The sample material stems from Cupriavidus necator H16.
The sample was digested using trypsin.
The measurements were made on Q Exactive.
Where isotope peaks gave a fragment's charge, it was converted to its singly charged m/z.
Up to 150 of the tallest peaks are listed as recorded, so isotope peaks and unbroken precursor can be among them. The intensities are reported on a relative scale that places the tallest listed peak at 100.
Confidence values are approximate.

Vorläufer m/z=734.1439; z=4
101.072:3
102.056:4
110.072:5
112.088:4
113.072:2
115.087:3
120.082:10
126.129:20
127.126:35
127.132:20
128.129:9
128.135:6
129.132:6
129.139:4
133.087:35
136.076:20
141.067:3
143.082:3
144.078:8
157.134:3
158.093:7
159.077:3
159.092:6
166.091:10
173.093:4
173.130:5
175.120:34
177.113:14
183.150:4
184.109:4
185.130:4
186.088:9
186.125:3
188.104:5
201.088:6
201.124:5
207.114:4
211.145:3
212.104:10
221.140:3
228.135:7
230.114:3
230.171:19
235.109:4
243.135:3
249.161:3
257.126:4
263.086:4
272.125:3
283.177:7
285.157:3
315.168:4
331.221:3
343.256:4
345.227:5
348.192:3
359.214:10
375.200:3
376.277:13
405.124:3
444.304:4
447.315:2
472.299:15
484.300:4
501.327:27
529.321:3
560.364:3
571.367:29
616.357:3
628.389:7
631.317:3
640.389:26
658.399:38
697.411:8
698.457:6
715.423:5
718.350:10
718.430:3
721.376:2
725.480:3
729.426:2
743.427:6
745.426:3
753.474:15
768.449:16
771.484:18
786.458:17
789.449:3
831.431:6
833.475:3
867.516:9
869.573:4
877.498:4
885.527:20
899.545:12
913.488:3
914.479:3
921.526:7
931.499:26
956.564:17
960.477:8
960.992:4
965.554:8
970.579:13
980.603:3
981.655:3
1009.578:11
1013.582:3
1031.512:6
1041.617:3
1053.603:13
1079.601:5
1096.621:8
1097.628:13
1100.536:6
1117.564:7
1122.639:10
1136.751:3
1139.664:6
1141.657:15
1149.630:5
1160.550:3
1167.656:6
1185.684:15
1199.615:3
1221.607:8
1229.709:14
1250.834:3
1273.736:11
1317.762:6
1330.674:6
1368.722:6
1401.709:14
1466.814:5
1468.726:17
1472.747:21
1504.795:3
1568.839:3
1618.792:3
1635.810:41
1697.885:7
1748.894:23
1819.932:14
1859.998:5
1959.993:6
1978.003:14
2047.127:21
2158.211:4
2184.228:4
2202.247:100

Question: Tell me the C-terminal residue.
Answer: Arginine (R)

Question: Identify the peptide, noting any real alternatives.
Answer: [TMT6plex]-EIVSLNAGTALYAANVADSVEDGIRR 98%

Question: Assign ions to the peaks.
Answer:
Imm-E	102.056
Imm-R-NH3	112.088
int AA-CO	115.087
reporter	126.129
reporter	127.126
reporter	127.132
reporter	128.129
reporter	128.135
reporter	129.132
reporter	129.139
Imm-Y	136.076
int GT-H2O	141.067
int AA	143.082
int AL-CO	157.134
y1-NH3	158.093
int GT	159.077
int TA	173.093
int SL-CO	173.130
y1	175.120
int AL	185.130
int NA	186.088
int SL	201.124
int YA-CO	207.114
int AGT-H2O	212.104
int LN	228.135
int AGT	230.114
cleaved tag	230.171
int YA	235.109
int AAN	257.126
int ANV	285.157
int SLN	315.168
y2	331.221
int ALY	348.192
b1	359.214
y3	444.304
b2	472.299
y4-NH3	484.300
y4	501.327
b3	571.367
y5	616.357
b4-H2O	640.389
b4	658.399
b5-H2O	753.474
b5	771.484
b6-H2O	867.516
b6	885.527
y8-H2O	913.488
y8-NH3	914.479
y8	931.499
b7	956.564
y18^2	960.992
b8	1013.582
b9-H2O	1096.621
y10-NH3	1100.536
y10	1117.564
b10-H2O	1167.656
y11-NH3	1199.615
y12	1330.674
y13	1401.709
y14	1472.747
y15-NH3	1618.792
y15	1635.810
y16	1748.894
y17	1819.932
y19-H2O	1959.993
y19	1978.003

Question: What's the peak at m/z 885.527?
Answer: The ion b6 accounts for m/z 885.527: the first 6 residues (EIVSLN), charge 1+.

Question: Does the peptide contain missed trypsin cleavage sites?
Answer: 1, after R25.

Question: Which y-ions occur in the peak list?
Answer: y1, y2, y3, y4, y5, y8, y10, y12, y13, y14, y15, y16, y17, y18 and y19.